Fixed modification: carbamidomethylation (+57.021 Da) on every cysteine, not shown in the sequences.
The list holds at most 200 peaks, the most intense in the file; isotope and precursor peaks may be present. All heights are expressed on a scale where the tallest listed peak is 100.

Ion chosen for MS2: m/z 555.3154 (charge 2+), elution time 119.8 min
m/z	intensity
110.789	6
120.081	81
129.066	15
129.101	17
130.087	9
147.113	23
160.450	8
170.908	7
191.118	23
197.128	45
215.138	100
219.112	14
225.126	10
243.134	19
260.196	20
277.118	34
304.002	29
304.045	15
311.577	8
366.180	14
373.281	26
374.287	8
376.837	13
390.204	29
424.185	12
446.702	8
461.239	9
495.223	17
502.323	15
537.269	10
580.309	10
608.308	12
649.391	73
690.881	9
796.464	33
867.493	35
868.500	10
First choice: EIAFFELLK (very high)
Modifications: none; Formula: C55H84N10O14; Monoisotopic mass: 1108.6168 Da; Intensity explained: 80%; Cleavages seen: 7 of 8; Protein: Type I restriction enzyme endonuclease subunit (hsdR, A0AAI8QI75); Position in protein: 784-792; Precursor neutral mass: 1108.616 Da
Ions assigned:
| m/z | ion |
|---|---|
| 120.081 | immonium F |
| 129.101 | y1-H2O |
| 130.087 | y1-NH3 |
| 147.113 | y1 |
| 191.118 | int. AF-CO |
| 215.138 | a2 |
| 219.112 | int. AF |
| 225.126 | b2-H2O |
| 243.134 | b2 |
| 260.196 | y2 |
| 277.118 | int. FE |
| 366.180 | int. AFF |
| 373.281 | y3 |
| 374.287 | y3 M+1 |
| 390.204 | int. FEL |
| 424.185 | int. FFE |
| 461.239 | b4 |
| 495.223 | int. AFFE |
| 502.323 | y4 |
| 537.269 | int. FFEL |
| 580.309 | a5 |
| 608.308 | b5 |
| 649.391 | y5 |
| 796.464 | y6 |
| 867.493 | y7 |
| 868.500 | y7 M+1 |

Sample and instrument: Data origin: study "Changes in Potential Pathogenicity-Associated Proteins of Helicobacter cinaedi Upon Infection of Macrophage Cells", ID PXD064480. Species: Helicobacter cinaedi CCUG 18818 = ATCC BAA-847. Recorded for this sample: strain: ATCC BAA-847. Peptides were produced with trypsin as the protease. Instrument = Q Exactive HF.